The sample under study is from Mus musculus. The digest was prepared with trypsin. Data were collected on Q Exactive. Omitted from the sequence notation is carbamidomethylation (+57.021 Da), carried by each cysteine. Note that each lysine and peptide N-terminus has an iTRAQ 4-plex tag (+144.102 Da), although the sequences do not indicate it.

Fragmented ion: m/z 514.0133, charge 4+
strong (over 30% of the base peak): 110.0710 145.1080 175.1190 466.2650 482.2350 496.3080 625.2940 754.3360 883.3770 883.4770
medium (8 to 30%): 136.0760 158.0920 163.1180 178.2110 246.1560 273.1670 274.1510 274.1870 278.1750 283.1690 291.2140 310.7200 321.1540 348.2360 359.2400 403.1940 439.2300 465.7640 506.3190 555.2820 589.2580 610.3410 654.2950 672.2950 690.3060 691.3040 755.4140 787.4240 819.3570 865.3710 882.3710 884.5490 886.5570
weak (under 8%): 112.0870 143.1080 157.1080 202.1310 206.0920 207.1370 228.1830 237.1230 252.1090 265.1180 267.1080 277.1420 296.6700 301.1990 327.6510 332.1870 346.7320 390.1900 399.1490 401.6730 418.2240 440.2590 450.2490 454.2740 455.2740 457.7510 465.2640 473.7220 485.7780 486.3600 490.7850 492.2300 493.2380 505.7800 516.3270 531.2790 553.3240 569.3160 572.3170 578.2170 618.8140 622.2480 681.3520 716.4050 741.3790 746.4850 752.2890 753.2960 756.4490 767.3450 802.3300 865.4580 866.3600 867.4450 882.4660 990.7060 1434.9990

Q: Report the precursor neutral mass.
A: From (m/z − 1.00728) × 4 we get 2052.024 Da.

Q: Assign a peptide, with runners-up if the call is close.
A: CLHHSMYTSGDKGK
Chance of being right: 99%

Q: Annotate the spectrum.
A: 110.0710 [imm H], 136.0760 [imm Y], 145.1080 [cleaved tag], 274.1870 [y1-NH3], 277.1420 [a1], 291.2140 [y1], 310.7200 [y3++], 348.2360 [y2], 390.1900 [b5++], 418.2240 [b2], 440.2590 [y6++], 490.7850 [y7++], 555.2820 [b3], 572.3170 [y8++], 681.3520 [y10++]

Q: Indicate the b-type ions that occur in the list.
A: b2, b3 and b5.

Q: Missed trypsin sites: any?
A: 1, C-terminal to K12.

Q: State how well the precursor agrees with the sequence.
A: That is an error of -0.3 ppm, since the calculated m/z is 514.0134.